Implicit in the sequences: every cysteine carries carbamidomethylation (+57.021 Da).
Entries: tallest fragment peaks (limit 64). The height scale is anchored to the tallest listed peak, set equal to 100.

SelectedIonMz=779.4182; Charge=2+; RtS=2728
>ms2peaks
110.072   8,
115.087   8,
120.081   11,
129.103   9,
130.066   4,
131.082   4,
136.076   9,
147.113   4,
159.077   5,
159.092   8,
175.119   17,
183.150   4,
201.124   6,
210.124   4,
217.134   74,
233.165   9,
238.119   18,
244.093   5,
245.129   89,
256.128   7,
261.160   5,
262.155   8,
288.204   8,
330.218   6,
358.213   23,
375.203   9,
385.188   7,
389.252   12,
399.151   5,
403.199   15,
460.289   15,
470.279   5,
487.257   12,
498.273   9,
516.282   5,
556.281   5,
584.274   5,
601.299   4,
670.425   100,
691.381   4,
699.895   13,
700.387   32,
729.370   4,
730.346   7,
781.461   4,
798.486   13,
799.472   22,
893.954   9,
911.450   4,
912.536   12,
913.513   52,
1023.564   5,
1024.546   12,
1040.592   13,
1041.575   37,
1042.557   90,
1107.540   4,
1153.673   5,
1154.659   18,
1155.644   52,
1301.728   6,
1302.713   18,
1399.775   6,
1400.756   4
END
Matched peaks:
y1: 175.119
y2: 288.204
y3: 389.252
y4: 460.289
y6: 670.425
y7: 798.486
y8: 913.513
y9: 1042.557
y10: 1155.644
y11: 1302.713
y12: 1399.775
y12(2+): 700.387
b2: 159.077
b3: 256.128
b4: 403.199
b5: 516.282
y7-NH3: 781.461
y9-H2O: 1024.546
y12-H2O(2+): 691.381
b3-H2O: 238.119
b4-H2O: 385.188
b5-H2O: 498.273
a2: 131.082
a4: 375.203
internal PF-CO: 217.134
internal FI-CO: 233.165
internal N(+0.98)Q: 244.093
internal PF: 245.129
internal FI: 261.160
internal PFI: 358.213
internal PFIQ(+0.98): 487.257
internal PFIQ(+0.98)N(+0.98)Q: 730.346
imm F: 120.081
Hits:
1. GTPFIQ(+0.98)N(+0.98)QPIATLR (likely)
2. GTPFIQ(+0.98)NQ(+0.98)PIATLR (unlikely)
3. GTPFIQNQ(+0.98)PIATLR as its M+1 isotope (unlikely)
Protein: Uncharacterized protein C17orf78 homolog (Gm11437, Q5QR91); Residues: 59-72; Observed mass: 1556.822 Da

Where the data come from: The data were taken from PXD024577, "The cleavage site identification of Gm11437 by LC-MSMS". Sample from Mus musculus. The sample: strain: Sf9 cells; material: purified protein from culture medium (gel band); genotype: expression of mouse Gm11437-FLAG-His; extract: in-gel digestion. Enzymatic digestion was performed using trypsin. The data come from Q Exactive.